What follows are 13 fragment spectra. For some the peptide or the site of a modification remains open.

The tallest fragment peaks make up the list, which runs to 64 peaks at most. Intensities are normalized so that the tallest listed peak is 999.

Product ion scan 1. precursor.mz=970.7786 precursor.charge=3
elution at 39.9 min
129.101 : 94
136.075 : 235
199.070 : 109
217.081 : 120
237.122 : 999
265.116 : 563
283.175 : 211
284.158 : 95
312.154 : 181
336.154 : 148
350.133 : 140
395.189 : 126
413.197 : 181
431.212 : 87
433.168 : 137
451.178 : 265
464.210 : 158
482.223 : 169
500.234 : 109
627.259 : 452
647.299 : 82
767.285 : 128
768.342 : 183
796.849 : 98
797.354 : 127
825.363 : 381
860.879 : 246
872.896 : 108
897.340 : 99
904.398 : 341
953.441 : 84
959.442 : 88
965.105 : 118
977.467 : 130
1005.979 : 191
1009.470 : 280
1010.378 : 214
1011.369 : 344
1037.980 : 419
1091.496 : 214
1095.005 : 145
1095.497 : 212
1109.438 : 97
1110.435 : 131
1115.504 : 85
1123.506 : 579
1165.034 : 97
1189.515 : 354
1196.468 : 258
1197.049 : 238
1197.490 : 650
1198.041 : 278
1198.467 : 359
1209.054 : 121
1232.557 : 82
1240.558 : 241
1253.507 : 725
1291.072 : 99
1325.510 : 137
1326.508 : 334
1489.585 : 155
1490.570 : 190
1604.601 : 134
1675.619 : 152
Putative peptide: ESLTSFGNGPLSAGGPGKPGGGGGGSGSSSM(ox)SR
Confidence: very likely
Source protein: Inositol 1,4,5-trisphosphate-gated calcium channel ITPR1 (ITPR1, Q14643)
Peak identities:
m/z 199.070: b2-H2O
m/z 217.081: b2
m/z 283.175: int. PGK
m/z 312.154: b3-H2O
m/z 336.154: int. TSF
m/z 413.197: b4-H2O
m/z 431.212: b4
m/z 500.234: b5-H2O
m/z 627.259: y15(2+)
m/z 647.299: b6-H2O
m/z 768.342: y18(2+)
m/z 796.849: y19(2+)
m/z 797.354: y19(2+) isotope
m/z 825.363: y20(2+)
m/z 860.879: y21(2+)
m/z 904.398: y22(2+)
m/z 965.105: parent-NH3(3+)
m/z 977.467: y24-CH4SO(2+)
m/z 1005.979: y25-CH4SO(2+)
m/z 1009.470: y24(2+)
m/z 1037.980: y25(2+)
m/z 1095.005: y26(2+)
m/z 1095.497: y26(2+) isotope
m/z 1123.506: y27(2+)
m/z 1189.515: y15-CH4SO
m/z 1197.049: y28(2+)
m/z 1240.558: y29(2+)
m/z 1253.507: y15
m/z 1291.072: y30(2+)

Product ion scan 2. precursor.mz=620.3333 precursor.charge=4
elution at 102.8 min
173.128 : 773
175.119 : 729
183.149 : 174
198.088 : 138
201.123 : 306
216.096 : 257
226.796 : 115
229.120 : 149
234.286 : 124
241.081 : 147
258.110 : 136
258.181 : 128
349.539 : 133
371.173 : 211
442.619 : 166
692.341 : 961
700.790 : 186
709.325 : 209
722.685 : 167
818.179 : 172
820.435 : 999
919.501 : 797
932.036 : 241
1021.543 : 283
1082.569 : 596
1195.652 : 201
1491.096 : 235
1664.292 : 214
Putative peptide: LSQEC(cam)PIKEVVLYVKEEMKR
Confidence: very likely
Source protein: eIF5-mimic protein 1 (BZW2, Q9Y6E2)
Peak identities:
m/z 173.128: a2
m/z 175.119: y1
m/z 198.088: int. SQ-H2O
m/z 201.123: b2
m/z 216.096: int. SQ
m/z 229.120: int. EV
m/z 258.110: int. QE
m/z 371.173: int. C(cam)PI
m/z 692.341: y5
m/z 820.435: y6
m/z 919.501: y7
m/z 1082.569: y8
m/z 1195.652: y9

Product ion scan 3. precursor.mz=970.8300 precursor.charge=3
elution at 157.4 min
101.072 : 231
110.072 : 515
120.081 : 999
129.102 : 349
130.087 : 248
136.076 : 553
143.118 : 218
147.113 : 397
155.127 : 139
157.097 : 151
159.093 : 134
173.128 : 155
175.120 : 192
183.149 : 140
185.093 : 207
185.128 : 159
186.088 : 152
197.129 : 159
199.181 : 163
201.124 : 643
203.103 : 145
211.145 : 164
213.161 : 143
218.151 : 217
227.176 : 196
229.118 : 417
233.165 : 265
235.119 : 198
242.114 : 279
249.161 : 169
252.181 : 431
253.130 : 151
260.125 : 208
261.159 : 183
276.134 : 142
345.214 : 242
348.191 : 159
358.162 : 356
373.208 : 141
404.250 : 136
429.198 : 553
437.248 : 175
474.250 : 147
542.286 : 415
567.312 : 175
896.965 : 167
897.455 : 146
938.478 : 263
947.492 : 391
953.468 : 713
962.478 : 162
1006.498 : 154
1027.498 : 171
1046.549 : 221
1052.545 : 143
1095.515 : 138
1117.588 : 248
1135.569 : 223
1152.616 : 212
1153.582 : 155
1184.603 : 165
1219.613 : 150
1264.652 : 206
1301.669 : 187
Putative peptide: DLEALVTDKSFIGQ(deam)QFAVGSHVYSVAK
Confidence: toss-up
Alternative assignments: DLEALVTDKSFIGQQ(deam)FAVGSHVYSVAK (long shot); DLEALVTDKSFIGQQFAVGSHVYSVAK selected as M+1 (long shot)
Source protein: Phosphoglucomutase-like protein 5 (PGM5, Q15124)
Peak identities for the first candidate:
m/z 101.072: immonium Q
m/z 110.072: immonium H
m/z 120.081: immonium F
m/z 129.102: y1-H2O
m/z 130.087: y1-NH3
m/z 136.076: immonium Y
m/z 147.113: y1
m/z 157.097: int. VG
m/z 185.128: int. AL
m/z 201.124: a2
m/z 213.161: int. LV
m/z 218.151: y2
m/z 229.118: b2
m/z 233.165: int. FI-CO
m/z 261.159: int. FI
m/z 276.134: int. QF
m/z 348.191: int. SFI
m/z 358.162: b3
m/z 404.250: y4
m/z 429.198: b4
m/z 474.250: y9(2+)
m/z 542.286: b5
m/z 567.312: y5
m/z 897.455: b16(2+)
m/z 947.492: y9
m/z 1046.549: y10
m/z 1117.588: y11
m/z 1135.569: y21(2+)
m/z 1219.613: b11
m/z 1264.652: y12

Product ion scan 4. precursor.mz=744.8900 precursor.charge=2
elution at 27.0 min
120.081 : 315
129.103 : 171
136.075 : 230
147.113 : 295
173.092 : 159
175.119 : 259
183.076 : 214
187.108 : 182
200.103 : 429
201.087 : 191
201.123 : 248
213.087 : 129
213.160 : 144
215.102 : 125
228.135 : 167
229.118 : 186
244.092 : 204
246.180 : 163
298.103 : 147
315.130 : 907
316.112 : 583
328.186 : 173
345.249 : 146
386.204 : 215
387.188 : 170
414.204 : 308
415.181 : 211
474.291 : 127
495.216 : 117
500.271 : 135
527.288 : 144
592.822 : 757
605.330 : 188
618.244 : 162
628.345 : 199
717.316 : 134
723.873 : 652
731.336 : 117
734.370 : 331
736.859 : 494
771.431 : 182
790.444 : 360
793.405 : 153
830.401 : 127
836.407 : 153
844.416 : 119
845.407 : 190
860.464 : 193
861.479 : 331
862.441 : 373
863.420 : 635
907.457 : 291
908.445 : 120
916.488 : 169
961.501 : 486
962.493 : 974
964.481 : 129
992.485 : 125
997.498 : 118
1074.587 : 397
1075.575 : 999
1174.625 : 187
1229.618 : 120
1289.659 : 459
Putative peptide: AQDVLVQ(deam)EMEVVK
Confidence: toss-up
Alternative assignments: AQDVLVQEMEVVK selected as M+1 (toss-up)
The extra dalton could be deamidation or an isotope peak.
Source protein: Cell division cycle 5-like protein (CDC5L, Q99459)
Peak identities for the first candidate:
m/z 129.103: y1-H2O
m/z 147.113: y1
m/z 183.076: b2-NH3
m/z 200.103: b2
m/z 246.180: y2
m/z 298.103: b3-NH3
m/z 315.130: b3
m/z 328.186: int. DVL
m/z 345.249: y3
m/z 386.204: a4
m/z 414.204: b4
m/z 474.291: y4
m/z 527.288: b5
m/z 605.330: y5
m/z 734.370: y6
m/z 845.407: y7-H2O
m/z 863.420: y7
m/z 962.493: y8
m/z 1075.575: y9
m/z 1174.625: y10
m/z 1289.659: y11

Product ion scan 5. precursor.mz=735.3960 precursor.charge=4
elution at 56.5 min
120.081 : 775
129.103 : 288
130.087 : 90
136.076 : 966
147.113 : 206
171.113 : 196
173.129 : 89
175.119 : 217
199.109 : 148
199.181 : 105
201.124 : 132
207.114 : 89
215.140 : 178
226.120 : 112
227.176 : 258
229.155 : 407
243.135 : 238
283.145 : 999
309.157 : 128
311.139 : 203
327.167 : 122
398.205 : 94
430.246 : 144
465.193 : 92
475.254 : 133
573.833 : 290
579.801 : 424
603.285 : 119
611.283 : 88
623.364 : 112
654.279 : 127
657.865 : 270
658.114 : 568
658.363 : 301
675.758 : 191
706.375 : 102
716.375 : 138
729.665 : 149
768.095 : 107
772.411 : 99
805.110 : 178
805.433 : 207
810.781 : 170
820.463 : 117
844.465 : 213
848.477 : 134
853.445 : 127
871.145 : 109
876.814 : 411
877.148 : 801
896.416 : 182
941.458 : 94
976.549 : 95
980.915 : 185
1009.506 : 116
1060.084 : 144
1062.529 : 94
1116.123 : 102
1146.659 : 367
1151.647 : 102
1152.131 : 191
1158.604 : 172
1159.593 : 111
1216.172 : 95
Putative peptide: YFPTQALNFAFKDKYKQIFLGGVDK
Confidence: very likely
Peak identities:
m/z 120.081: immonium F
m/z 129.103: y1-H2O
m/z 130.087: y1-NH3
m/z 136.076: immonium Y
m/z 147.113: y1
m/z 283.145: a2
m/z 309.157: int. PTQ-H2O
m/z 311.139: b2
m/z 327.167: int. PTQ
m/z 398.205: int. PTQA
m/z 475.254: y5
m/z 657.865: y23(4+)
m/z 658.114: y23(4+) isotope
m/z 658.363: y23(4+) 2nd isotope
m/z 768.095: y20(3+)
m/z 810.781: y21(3+)
m/z 844.465: y22(3+)
m/z 876.814: y23(3+)
m/z 877.148: y23(3+) isotope
m/z 976.549: y9
m/z 1116.123: y19(2+)
m/z 1151.647: y20(2+)

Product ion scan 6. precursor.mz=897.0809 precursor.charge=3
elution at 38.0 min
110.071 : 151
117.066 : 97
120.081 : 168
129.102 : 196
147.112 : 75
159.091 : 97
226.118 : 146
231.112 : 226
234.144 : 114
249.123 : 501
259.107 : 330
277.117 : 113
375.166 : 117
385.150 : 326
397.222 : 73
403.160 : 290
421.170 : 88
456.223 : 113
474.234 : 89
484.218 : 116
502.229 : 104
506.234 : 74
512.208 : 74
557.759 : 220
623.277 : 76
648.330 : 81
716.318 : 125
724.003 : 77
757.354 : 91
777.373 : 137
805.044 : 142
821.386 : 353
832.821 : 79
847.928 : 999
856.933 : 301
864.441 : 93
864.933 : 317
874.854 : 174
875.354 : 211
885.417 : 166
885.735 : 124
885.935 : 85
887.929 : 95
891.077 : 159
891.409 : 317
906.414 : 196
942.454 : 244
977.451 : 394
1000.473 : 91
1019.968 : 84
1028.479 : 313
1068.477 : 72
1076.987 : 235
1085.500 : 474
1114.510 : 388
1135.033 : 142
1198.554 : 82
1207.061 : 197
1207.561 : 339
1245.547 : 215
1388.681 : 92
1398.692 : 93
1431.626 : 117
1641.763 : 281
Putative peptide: EFGSVNGDNKPIWMHAEEREESK
Confidence: near certain
Source protein: Kinesin light chain 2 (KLC2, Q9H0B6)
Peak identities:
m/z 110.071: immonium H
m/z 120.081: immonium F
m/z 129.102: y1-H2O
m/z 147.112: y1
m/z 159.091: immonium W
m/z 234.144: y2
m/z 249.123: a2
m/z 259.107: b2-H2O
m/z 277.117: b2
m/z 397.222: int. PIW
m/z 403.160: b4-H2O
m/z 421.170: b4
m/z 502.229: b5-H2O
m/z 557.759: y9(2+)
m/z 623.277: y10(2+)
m/z 648.330: y5
m/z 716.318: y11(2+)
m/z 777.373: y6
m/z 805.044: y21(3+)
m/z 821.386: y13(2+)
m/z 891.077: parent-H2O(3+)
m/z 891.409: parent-NH3(3+)
m/z 906.414: y7
m/z 942.454: y15(2+)
m/z 977.451: y8
m/z 1019.968: y17-NH3(2+)
m/z 1028.479: y17(2+)
m/z 1076.987: y18-NH3(2+)
m/z 1085.500: y18(2+)
m/z 1114.510: y9
m/z 1135.033: y19(2+)
m/z 1198.554: y21-NH3(2+)
m/z 1207.061: y21(2+)
m/z 1207.561: y21(2+) isotope
m/z 1245.547: y10
m/z 1431.626: y11
m/z 1641.763: y13

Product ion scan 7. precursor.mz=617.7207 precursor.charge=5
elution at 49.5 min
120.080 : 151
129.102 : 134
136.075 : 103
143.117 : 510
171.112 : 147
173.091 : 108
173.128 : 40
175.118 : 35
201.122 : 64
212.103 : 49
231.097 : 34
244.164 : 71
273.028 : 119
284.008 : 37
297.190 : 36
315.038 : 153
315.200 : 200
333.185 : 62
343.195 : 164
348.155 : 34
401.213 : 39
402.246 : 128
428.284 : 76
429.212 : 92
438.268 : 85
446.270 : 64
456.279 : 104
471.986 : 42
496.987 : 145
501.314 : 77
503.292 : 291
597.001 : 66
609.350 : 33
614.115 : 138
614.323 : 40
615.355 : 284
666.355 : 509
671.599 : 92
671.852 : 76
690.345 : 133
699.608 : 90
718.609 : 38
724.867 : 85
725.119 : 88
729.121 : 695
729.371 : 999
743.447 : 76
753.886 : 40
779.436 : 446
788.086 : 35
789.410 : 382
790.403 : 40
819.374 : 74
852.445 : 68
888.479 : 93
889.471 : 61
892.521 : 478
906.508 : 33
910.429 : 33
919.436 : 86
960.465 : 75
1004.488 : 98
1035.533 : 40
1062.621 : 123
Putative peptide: AVTEQGHELSNEERNLLSVAYKNVVGAR selected as M+1
Confidence: very likely
Source protein: 14-3-3 protein beta/alpha (YWHAB, P31946)
Peak identities:
m/z 136.075: immonium Y
m/z 143.117: a2
m/z 171.112: b2
m/z 175.118: y1
m/z 244.164: a3
m/z 402.246: y4
m/z 501.314: y5
m/z 597.001: y16(3+)
m/z 614.115: parent-NH3(5+)
m/z 615.355: y6
m/z 743.447: y7
m/z 852.445: y23(3+)
m/z 906.508: y8
m/z 1004.488: b18(2+)

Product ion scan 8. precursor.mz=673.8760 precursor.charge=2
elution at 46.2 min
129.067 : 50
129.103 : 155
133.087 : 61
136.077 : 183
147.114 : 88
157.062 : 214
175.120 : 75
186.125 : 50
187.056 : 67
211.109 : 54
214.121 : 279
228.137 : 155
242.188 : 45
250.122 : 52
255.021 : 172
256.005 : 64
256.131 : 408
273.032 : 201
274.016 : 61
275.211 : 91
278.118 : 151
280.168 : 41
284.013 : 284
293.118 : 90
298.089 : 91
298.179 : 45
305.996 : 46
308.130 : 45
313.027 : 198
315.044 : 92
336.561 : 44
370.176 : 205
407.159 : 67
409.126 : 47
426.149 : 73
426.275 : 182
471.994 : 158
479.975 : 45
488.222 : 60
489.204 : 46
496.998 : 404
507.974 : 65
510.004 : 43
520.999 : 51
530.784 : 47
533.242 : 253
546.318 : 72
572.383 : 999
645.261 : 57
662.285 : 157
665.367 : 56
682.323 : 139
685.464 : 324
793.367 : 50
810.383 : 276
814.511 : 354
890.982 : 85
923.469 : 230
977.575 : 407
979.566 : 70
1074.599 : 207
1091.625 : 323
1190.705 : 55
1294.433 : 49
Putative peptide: (ac)-NVNYEIPSLKK
Confidence: near certain
Source protein: CDK5 regulatory subunit-associated protein 3 (CDK5RAP3, Q96JB5)
Peak identities:
m/z 129.067: a1
m/z 129.103: y1-H2O
m/z 136.077: immonium Y
m/z 147.114: y1
m/z 157.062: b1
m/z 186.125: int. VN-CO
m/z 214.121: int. VN
m/z 228.137: a2
m/z 242.188: int. LK
m/z 250.122: int. NY-CO
m/z 256.131: b2
m/z 275.211: y2
m/z 278.118: int. NY
m/z 280.168: int. IPS-H2O
m/z 293.118: int. YE
m/z 298.179: int. IPS
m/z 370.176: b3
m/z 407.159: int. NYE
m/z 426.275: int. PSLK
m/z 533.242: b4
m/z 546.318: y9(2+)
m/z 572.383: y5
m/z 645.261: b5-NH3
m/z 662.285: b5
m/z 665.367: parent-NH3(2+)
m/z 685.464: y6
m/z 814.511: y7
m/z 977.575: y8
m/z 1074.599: y9-NH3
m/z 1091.625: y9

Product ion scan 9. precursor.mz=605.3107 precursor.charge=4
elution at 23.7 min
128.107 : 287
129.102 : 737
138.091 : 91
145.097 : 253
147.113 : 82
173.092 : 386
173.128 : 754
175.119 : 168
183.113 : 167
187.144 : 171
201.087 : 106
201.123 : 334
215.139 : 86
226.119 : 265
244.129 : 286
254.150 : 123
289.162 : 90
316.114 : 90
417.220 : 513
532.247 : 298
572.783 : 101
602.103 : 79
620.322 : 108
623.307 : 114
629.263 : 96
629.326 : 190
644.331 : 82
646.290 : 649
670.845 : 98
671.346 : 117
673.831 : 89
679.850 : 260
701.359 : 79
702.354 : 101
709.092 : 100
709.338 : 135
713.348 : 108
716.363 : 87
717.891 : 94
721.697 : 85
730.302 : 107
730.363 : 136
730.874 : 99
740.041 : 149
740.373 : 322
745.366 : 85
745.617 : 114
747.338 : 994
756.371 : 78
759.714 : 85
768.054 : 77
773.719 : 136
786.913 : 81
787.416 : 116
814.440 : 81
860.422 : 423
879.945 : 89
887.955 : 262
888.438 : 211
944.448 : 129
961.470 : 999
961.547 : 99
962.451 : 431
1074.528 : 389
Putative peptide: VTAEDKGTGNKN(deam)KITITNDQNR
Confidence: toss-up
Alternative assignments: VTAEDKGTGN(deam)KNKITITNDQNR (toss-up)
Same sequence; the site is what is uncertain.
Source protein: Endoplasmic reticulum chaperone BiP (HSPA5, P11021)
Peak identities for the first candidate:
m/z 145.097: int. TA-CO
m/z 173.092: int. TA
m/z 173.128: a2
m/z 175.119: y1
m/z 183.113: b2-H2O
m/z 187.144: int. IT-CO
m/z 201.087: int. AE
m/z 201.123: b2
m/z 215.139: int. IT
m/z 244.129: int. DK
m/z 254.150: b3-H2O
m/z 289.162: y2
m/z 316.114: int. AED
m/z 417.220: y3
m/z 532.247: y4
m/z 629.263: y5-NH3
m/z 644.331: b6
m/z 646.290: y5
m/z 716.363: y19(3+)
m/z 740.041: y20(3+)
m/z 740.373: y20(3+) isotope
m/z 747.338: y6
m/z 773.719: y21(3+)
m/z 860.422: y7
m/z 887.955: y16(2+)
m/z 944.448: y8-NH3
m/z 961.470: y8

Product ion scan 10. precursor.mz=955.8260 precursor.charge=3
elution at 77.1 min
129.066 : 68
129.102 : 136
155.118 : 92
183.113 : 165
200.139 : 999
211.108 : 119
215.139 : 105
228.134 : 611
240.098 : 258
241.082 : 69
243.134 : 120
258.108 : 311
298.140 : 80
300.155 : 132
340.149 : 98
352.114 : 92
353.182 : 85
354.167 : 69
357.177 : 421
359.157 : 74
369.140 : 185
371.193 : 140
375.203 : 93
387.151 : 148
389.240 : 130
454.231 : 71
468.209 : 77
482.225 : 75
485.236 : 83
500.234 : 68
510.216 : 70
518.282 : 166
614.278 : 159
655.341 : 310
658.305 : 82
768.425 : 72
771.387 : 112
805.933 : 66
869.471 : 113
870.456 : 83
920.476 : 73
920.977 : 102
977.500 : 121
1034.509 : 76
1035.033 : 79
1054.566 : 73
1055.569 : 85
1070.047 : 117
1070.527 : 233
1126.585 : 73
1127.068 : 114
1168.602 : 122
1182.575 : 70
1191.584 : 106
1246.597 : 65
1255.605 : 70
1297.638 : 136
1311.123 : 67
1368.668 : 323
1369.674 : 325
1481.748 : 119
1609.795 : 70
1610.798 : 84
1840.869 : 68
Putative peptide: NLEQEIADLTEQIAENGKTIHELEK
Confidence: very likely
Source protein: Myosin-3 (MYH3, P11055)
Peak identities:
m/z 129.102: y1-H2O
m/z 200.139: a2
m/z 211.108: b2-NH3
m/z 228.134: b2
m/z 300.155: int. IAD
m/z 340.149: b3-NH3
m/z 353.182: int. LEQ-H2O
m/z 357.177: b3
m/z 359.157: int. TEQ
m/z 369.140: int. EQE-H2O
m/z 371.193: int. LEQ
m/z 387.151: int. EQE
m/z 389.240: y3
m/z 468.209: b4-NH3
m/z 485.236: b4
m/z 500.234: int. LEQE
m/z 518.282: y4
m/z 614.278: b5
m/z 655.341: y5
m/z 768.425: y6
m/z 869.471: y7
m/z 920.476: y16(2+)
m/z 920.977: y16(2+) isotope
m/z 1070.047: y19(2+)
m/z 1126.585: y20(2+)

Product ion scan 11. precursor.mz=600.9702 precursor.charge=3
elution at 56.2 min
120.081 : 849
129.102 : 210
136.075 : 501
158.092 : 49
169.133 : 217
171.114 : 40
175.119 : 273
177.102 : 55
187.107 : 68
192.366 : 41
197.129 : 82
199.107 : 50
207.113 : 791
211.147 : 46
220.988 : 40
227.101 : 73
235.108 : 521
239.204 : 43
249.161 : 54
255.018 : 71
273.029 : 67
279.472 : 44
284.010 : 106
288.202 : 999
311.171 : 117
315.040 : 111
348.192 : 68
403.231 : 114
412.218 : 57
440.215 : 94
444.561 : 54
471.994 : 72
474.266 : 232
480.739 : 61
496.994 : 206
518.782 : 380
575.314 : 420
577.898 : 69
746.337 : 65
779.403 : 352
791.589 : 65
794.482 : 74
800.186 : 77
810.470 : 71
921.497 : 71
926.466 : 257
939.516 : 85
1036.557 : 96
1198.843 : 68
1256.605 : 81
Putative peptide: AYLPVNESFGFTADLR selected as M+1
Confidence: very likely
Source protein: Elongation factor 2 (EEF2, P13639)
Peak identities:
m/z 120.081: immonium F
m/z 136.075: immonium Y
m/z 158.092: y1-NH3
m/z 169.133: int. PV-CO
m/z 175.119: y1
m/z 197.129: int. PV
m/z 207.113: a2
m/z 235.108: b2
m/z 288.202: y2
m/z 311.171: int. PVN
m/z 348.192: b3
m/z 403.231: y3
m/z 440.215: int. PVNE
m/z 474.266: y4
m/z 575.314: y5
m/z 779.403: y7
m/z 926.466: y8
m/z 1256.605: y11

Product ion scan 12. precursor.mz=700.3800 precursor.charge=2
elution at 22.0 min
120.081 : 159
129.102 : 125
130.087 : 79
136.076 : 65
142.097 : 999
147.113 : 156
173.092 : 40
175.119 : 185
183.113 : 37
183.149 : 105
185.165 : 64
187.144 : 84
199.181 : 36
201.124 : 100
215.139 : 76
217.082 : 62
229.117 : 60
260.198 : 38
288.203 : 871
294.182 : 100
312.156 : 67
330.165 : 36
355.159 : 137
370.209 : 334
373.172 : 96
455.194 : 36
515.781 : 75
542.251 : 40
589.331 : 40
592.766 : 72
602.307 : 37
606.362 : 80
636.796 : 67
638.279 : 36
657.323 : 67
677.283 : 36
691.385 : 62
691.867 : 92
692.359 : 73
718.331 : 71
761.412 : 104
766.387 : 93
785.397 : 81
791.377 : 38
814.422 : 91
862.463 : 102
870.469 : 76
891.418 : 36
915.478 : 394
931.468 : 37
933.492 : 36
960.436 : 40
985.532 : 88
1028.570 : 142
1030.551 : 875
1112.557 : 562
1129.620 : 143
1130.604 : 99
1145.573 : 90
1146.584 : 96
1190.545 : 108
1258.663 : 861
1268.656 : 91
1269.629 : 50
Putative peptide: (ac)-VIDPATATSVDLR
Confidence: near certain
Source protein: T-complex protein 1 subunit delta (CCT4, P50991)
Peak identities:
m/z 173.092: int. AT
m/z 175.119: y1
m/z 201.124: int. ID-CO
m/z 229.117: int. ID
m/z 288.203: y2
m/z 515.781: y10(2+)
m/z 589.331: y5
m/z 691.867: parent-NH3(2+)
m/z 692.359: b7-H2O
m/z 761.412: y7
m/z 862.463: y8
m/z 915.478: y9-H2O
m/z 933.492: y9
m/z 1030.551: y10
m/z 1112.557: b11
m/z 1145.573: y11
m/z 1146.584: y11 isotope
m/z 1258.663: y12

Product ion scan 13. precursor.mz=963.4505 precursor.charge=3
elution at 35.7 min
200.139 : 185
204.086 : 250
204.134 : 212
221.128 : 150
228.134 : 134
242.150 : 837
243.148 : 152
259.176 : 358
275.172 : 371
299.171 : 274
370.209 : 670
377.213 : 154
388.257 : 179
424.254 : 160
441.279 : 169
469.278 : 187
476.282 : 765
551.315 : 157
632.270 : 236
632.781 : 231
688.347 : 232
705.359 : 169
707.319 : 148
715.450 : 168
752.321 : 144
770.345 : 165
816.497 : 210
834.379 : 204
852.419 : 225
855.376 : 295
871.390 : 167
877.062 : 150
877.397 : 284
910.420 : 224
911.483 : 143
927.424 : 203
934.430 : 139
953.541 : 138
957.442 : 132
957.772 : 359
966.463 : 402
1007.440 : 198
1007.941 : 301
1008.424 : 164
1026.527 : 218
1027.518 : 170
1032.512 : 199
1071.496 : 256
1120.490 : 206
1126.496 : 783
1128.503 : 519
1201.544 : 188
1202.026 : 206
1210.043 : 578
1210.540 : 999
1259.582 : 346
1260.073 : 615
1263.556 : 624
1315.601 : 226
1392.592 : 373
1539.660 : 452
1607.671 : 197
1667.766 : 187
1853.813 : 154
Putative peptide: AGLQVYNKC(cam)WKFEHC(cam)NFNDVTTR selected as M+1
Confidence: very likely
Source protein: CD59 glycoprotein (CD59, P13987)
Peak identities:
m/z 200.139: int. QV-CO
m/z 228.134: int. QV
m/z 242.150: b3
m/z 299.171: int. GLQ
m/z 370.209: b4
m/z 377.213: y3
m/z 441.279: a5
m/z 469.278: b5
m/z 476.282: y4
m/z 632.270: y10(2+)
m/z 705.359: y6
m/z 770.345: y12(2+)
m/z 834.379: y13(2+)
m/z 852.419: y7
m/z 927.424: y14(2+)
m/z 957.442: parent-NH3(3+)
m/z 957.772: parent-NH3(3+) isotope
m/z 966.463: y8
m/z 1007.440: y15(2+)
m/z 1007.941: y15(2+) isotope
m/z 1071.496: y16(2+)
m/z 1126.496: y9
m/z 1128.503: y17(2+)
m/z 1201.544: y18-NH3(2+)
m/z 1210.043: y18(2+)
m/z 1210.540: y18(2+) isotope
m/z 1259.582: y19(2+)
m/z 1260.073: y19(2+) isotope
m/z 1263.556: y10
m/z 1392.592: y11
m/z 1539.660: y12
m/z 1667.766: y13
m/z 1853.813: y14

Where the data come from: The specimen is from Homo sapiens. Proteolysis was carried out with trypsin. Frag. method: HCD.